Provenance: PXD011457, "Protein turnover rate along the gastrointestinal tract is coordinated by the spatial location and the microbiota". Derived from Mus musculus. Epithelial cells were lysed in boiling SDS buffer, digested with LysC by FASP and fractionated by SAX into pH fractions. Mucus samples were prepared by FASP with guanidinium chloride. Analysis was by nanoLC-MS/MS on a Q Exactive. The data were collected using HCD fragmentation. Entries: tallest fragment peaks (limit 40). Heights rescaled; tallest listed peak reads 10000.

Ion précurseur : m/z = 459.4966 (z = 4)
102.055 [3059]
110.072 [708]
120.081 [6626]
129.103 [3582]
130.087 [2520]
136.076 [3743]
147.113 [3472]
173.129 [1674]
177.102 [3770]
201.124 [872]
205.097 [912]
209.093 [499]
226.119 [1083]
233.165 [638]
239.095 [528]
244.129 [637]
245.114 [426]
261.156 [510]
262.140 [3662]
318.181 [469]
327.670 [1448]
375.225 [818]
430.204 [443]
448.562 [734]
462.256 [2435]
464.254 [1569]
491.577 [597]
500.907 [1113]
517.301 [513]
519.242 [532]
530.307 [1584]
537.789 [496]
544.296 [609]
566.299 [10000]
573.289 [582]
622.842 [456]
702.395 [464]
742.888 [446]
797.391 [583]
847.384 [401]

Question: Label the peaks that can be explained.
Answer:
102.06	immonium E
120.08	immonium F
129.10	y1-H2O
130.09	y1-NH3
147.11	y1
173.13	SL-CO internal
177.10	a2
201.12	SL internal
205.10	b2
244.13	y2-H2O
245.11	y2-NH3
262.14	y2
318.18	b3
375.23	y3
430.20	DRGT internal
462.26	y4
544.30	y14(3+)
566.30	b10(2+)
573.29	y5-H2O
622.84	b11(2+)
702.40	b6

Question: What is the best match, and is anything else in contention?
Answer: {"GFLLRDRGTDLESLDK": "99%"}

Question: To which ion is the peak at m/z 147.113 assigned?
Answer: That's y1 at m/z 147.113, in other words the last residue (K), charge 1+.

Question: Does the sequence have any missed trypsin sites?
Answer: Yes: after R5 and R7 (2 in all).

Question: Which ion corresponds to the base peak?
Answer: The peak at m/z 566.299 is b10(2+): the first 10 residues (GFLLRDRGTD), charge 2+.